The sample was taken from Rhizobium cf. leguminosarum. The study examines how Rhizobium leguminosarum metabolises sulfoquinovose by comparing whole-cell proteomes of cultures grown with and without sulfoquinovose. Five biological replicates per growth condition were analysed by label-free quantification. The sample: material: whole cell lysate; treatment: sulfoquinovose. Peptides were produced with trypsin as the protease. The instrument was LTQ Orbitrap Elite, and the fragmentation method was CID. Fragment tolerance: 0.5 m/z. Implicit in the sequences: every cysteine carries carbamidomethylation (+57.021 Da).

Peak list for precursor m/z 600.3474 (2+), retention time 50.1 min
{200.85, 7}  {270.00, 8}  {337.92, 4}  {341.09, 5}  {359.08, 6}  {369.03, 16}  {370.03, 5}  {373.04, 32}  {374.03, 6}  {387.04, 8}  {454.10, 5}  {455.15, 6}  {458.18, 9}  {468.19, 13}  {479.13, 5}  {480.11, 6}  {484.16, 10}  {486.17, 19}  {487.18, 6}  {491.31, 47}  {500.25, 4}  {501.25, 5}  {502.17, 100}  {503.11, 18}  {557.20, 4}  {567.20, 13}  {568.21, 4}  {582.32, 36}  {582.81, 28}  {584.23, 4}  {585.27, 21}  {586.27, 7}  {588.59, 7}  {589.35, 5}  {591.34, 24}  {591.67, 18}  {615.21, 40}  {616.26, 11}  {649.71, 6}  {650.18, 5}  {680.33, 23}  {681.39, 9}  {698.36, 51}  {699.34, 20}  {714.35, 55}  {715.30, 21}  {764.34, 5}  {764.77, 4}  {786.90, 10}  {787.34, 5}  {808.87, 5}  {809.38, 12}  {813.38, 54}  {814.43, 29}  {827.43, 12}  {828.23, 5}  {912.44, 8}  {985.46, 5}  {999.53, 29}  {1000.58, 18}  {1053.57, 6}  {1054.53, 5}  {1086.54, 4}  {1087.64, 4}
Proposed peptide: ISSVVVLEPEK (prob. 0.99)
Chemical formula: C54H94N12O18; Calculated monoisotopic mass: 1198.6809 Da; Bond coverage: 9 of 10; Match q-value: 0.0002; Measured neutral mass: 1198.680 Da; Order not shown by the fragments: P9-E10
Fragment matches:
{200.85, 7} [?]  {270.00, 8} [b3-H2O]  {337.92, 4} [?]  {341.09, 5} [?]  {359.08, 6} [a4]  {369.03, 16} [b4-H2O]  {370.03, 5} [b4-H2O isotope]  {373.04, 32} [y3]  {374.03, 6} [y3 isotope]  {387.04, 8} [b4]  {454.10, 5} [?]  {455.15, 6} [?]  {458.18, 9} [a5]  {468.19, 13} [b5-H2O]  {479.13, 5} [?]  {480.11, 6} [?]  {484.16, 10} [y4-H2O]  {486.17, 19} [b5]  {487.18, 6} [b5 isotope]  {491.31, 47} [y9-H2O^2]  {500.25, 4} [y9^2]  {501.25, 5} [?]  {502.17, 100} [y4]  {503.11, 18} [y4 isotope]  {557.20, 4} [?]  {567.20, 13} [b6-H2O]  {568.21, 4} [b6-H2O isotope]  {582.32, 36} [?]  {582.81, 28} [?]  {584.23, 4} [?]  {585.27, 21} [b6]  {586.27, 7} [b6 isotope]  {588.59, 7} [?]  {589.35, 5} [?]  {591.34, 24} [prec-H2O^2]  {591.67, 18} [?]  {615.21, 40} [y5]  {616.26, 11} [y5 isotope]  {649.71, 6} [?]  {650.18, 5} [?]  {680.33, 23} [b7-H2O]  {681.39, 9} [b7-H2O isotope]  {698.36, 51} [b7]  {699.34, 20} [b7 isotope]  {714.35, 55} [y6]  {715.30, 21} [y6 isotope]  {764.34, 5} [?]  {764.77, 4} [?]  {786.90, 10} [?]  {787.34, 5} [?]  {808.87, 5} [?]  {809.38, 12} [b8-H2O]  {813.38, 54} [y7]  {814.43, 29} [y7 isotope]  {827.43, 12} [b8]  {828.23, 5} [b8 isotope]  {912.44, 8} [y8]  {985.46, 5} [?]  {999.53, 29} [y9]  {1000.58, 18} [y9 isotope]  {1053.57, 6} [b10]  {1054.53, 5} [b10 isotope]  {1086.54, 4} [y10]  {1087.64, 4} [?]